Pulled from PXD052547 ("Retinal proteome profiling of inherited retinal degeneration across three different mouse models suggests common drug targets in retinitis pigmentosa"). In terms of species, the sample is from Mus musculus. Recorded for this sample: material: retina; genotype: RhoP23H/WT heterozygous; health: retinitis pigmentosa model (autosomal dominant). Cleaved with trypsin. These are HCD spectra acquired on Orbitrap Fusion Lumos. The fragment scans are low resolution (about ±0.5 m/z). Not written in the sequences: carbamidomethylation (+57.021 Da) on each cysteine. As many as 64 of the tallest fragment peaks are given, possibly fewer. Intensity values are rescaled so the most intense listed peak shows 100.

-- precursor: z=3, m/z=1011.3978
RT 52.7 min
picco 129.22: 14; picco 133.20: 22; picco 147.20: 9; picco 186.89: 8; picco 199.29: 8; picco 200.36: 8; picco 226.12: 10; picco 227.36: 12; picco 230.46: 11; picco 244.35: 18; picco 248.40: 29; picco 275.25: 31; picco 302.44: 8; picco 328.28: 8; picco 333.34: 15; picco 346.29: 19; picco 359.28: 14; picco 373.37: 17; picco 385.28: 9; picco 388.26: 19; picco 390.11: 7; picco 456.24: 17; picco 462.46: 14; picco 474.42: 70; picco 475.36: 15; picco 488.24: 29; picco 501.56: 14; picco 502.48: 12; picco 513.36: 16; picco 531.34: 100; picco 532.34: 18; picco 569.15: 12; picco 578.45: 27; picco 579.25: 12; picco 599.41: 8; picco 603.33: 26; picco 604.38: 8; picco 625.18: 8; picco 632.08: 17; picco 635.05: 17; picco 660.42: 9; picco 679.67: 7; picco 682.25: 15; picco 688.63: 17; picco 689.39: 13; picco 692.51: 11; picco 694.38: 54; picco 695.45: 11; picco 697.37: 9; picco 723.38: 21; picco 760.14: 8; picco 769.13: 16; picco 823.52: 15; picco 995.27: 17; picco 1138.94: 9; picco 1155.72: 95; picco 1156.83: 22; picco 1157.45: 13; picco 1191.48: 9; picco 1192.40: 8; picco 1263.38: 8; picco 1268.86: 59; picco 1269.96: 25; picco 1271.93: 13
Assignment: DKEDDGGEDDDANCNLICGDEYGPETK via the M+1 peak (confidence 80%)
Identified fragments: 531.34 (y(5)) | 1155.72 (y(10)) | 474.42 (y(4)) | 1268.86 (y(11)) | 694.38 (y(6)) | 488.24 (b(4)) | 248.40 (y(2)) | 578.45 (y(10)(2+)) | 603.33 (b(5)) | 1269.96 (y(11) iso1) | 1156.83 (y(10) iso1) | 532.34 (y(5) iso1) | 244.35 (b(2)) | 373.37 (b(3)) | 632.08 (b(12)(2+)) | 635.05 (y(11)(2+)) | 513.36 (y(5)-H2O) | 769.13 (b(14)(2+)) | 475.36 (y(4) iso1) | 823.52 (y(7)) | 129.22 (y(1)-H2O) | 359.28 (b(7)(2+) or y(3)-H2O) | 695.45 (y(6) iso1) | 660.42 (b(6)) | 147.20 (y(1)) | 1191.48 (b(11)) | 760.14 (b(14)-H2O(2+)) | 1192.40 (b(11) iso1) | 302.44 (b(5)(2+)) | 604.38 (b(5) iso1)